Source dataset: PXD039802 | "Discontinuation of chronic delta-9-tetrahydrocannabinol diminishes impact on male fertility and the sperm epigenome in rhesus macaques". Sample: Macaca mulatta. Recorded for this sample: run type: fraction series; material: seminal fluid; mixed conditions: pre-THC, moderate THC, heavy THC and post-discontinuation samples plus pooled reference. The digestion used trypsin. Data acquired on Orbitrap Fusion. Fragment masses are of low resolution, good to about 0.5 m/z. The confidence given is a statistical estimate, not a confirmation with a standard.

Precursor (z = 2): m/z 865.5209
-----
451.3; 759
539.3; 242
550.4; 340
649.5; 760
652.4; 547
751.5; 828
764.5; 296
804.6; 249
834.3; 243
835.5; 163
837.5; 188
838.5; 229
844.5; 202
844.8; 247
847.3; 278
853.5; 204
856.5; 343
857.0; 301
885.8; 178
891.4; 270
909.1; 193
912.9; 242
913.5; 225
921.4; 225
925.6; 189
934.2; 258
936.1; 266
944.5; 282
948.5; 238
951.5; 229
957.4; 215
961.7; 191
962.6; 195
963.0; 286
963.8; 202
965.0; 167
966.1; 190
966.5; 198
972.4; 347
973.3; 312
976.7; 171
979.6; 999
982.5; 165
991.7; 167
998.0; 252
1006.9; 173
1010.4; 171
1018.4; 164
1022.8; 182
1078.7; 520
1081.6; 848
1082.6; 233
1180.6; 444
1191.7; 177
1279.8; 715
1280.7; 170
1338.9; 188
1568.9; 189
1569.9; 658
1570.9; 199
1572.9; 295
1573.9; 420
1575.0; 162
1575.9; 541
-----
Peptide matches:
1) (tmtpro)-SFIVSQDVVK(tmtpro), 0.99
Modifications: a TMTpro tag on the N-terminus and a TMTpro tag on K10
Chemical formula: C67[13C]14H134N14[15N]4O22
Precursor error: +0.1 ppm
Intensity explained: 47%
Bonds covered: 9 of 9
Precursor neutral mass: 1729.027 Da
Cleavage: one end was not made by the enzyme
Order taken from the database: none
Marked peaks:
451.3  y1
539.3  b2
550.4  y2
649.5  y3
652.4  b3
751.5  b4
764.5  y4
838.5  b5
856.5  parent-H2O²⁺
948.5  b6-H2O
962.6  y6-NH3
966.5  b6
979.6  y6
1078.7  y7
1081.6  b7
1082.6  b7 13C
1180.6  b8
1191.7  y8
1279.8  b9
1280.7  b9 13C
1338.9  y9